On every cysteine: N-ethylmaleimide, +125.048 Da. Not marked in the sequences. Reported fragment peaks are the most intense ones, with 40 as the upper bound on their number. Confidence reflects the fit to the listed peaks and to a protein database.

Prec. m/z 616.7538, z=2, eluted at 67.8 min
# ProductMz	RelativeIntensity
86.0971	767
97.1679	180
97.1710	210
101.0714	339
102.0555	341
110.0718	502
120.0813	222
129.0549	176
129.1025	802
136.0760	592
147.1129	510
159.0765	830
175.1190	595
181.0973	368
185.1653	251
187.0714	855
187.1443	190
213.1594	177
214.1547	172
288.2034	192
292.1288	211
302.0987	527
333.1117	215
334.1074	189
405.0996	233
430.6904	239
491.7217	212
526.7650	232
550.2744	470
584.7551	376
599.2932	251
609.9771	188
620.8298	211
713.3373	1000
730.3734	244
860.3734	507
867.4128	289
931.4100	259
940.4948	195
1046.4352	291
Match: DADAM(ox)YNNFR, probability 99%
Mods: oxidation on M5 | Monoisotopic mass: 1231.4928 Da | Share of listed intensity explained: 50% | Cleavages seen: 6 of 9 | Protein match: Kazachoc, isoform G (kcc, A0A0B4LGD3) | Residues: 217-226 | Species: Drosophila melanogaster | Order not shown by the fragments: D1-A2, N7-F9
Ion assignments:
- Imm-F, 120.0813
- Imm-Y, 136.0760
- a2+, 159.0765
- y1+, 175.1190
- b2+, 187.0714
- b3+, 302.0987
- DAM(ox) internal, 334.1074
- y6++, 430.6904
- y4+, 550.2744
- prec-CH4SO++, 584.7551
- y5+, 713.3373
- y6+, 860.3734
- y7-CH4SO+, 867.4128
- y7+, 931.4100
- y8+, 1046.4352

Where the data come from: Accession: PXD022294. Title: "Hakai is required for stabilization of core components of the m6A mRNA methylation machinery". Organism(s): Drosophila melanogaster. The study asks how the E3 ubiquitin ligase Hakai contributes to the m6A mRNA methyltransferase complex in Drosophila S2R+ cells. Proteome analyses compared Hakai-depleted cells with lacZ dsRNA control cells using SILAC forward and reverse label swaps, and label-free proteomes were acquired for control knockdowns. For digestion, trypsin was used. The instrument was Q Exactive Plus, and the fragmentation method was HCD.